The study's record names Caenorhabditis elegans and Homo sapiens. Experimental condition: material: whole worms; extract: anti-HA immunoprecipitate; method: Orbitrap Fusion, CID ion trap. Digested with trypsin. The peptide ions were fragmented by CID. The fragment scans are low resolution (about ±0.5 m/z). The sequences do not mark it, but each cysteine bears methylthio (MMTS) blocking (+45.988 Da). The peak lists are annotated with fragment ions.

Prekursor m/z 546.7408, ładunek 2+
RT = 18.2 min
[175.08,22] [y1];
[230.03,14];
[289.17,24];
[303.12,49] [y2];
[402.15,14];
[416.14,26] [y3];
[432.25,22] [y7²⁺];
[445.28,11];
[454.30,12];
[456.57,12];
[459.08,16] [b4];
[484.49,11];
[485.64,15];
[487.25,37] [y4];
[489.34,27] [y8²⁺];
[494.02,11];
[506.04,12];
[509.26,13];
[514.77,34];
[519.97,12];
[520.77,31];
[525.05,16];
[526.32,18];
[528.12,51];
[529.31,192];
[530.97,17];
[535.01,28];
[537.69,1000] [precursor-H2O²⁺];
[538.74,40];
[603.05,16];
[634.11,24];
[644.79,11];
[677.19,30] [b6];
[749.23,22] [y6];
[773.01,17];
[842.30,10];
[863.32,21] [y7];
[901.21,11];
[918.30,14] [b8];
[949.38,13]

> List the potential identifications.
DNNDM[+15.9949]ALQR, near certain

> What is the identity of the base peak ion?
The signal at m/z 537.69 is annotated precursor-H2O²⁺: the whole peptide after loss of water.

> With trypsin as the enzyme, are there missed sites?
None.

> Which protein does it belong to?
Protein irg-7 (irg-7, A0A131MBU3, Caenorhabditis elegans), residues 817 to 825; it is shared, with other genes numbering 1.